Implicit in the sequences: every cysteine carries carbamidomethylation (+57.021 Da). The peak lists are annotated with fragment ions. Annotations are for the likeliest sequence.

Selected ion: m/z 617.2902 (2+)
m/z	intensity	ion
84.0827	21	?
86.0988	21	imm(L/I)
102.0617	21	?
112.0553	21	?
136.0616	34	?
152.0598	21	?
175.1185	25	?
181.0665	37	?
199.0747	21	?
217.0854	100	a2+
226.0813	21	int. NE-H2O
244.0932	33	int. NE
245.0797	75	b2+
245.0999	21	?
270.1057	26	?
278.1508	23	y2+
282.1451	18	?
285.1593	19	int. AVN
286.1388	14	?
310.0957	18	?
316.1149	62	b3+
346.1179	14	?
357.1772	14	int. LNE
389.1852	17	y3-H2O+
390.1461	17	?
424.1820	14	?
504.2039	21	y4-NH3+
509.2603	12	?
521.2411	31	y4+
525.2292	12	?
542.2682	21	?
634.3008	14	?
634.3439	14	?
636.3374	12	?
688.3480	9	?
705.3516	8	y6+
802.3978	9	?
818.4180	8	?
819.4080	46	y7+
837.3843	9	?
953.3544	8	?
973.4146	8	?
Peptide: DEAVNALNEMK, high
Mods: none; Precursor mass error: -3.9 ppm; Share of listed intensity explained: 51%; Backbone bonds with an ion: 6 of 10; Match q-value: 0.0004; Organism: Bacillus subtilis

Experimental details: Origin (species): Bacillus subtilis. Sample details: extract: phosphopeptide enrichment. Digested with trypsin. Spectrometer: TripleTOF 5600.